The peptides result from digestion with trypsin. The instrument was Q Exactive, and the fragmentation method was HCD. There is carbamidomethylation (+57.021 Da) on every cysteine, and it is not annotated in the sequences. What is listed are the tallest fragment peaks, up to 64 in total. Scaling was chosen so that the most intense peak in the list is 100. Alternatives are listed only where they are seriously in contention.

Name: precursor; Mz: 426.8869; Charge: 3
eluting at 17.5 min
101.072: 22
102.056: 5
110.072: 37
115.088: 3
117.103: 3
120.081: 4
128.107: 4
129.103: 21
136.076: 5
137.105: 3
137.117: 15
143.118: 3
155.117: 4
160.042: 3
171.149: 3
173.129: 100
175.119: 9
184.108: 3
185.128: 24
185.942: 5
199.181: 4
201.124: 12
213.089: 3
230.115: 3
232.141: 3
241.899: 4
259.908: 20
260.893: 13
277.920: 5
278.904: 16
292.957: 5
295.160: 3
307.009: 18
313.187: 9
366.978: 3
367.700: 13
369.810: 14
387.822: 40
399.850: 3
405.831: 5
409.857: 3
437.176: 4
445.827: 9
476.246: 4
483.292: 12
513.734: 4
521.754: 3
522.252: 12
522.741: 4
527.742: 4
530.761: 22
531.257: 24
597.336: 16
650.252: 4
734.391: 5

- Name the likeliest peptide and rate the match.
  TVQTDHNAVQR(+10)
Probability: 99%
Alternative assignments: none found

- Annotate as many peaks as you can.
  173.129 → a2
110.072 → imm H
531.257 → y9-NH3(2+)
185.128 → y1
101.072 → imm Q
530.761 → y9-H2O(2+)
597.336 → y5
367.700 → y6(2+)
483.292 → y4
201.124 → b2
313.187 → y2
734.391 → y6
230.115 → int. QT

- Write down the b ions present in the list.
  b2.

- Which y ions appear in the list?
  y1, y2, y4, y5 and y6.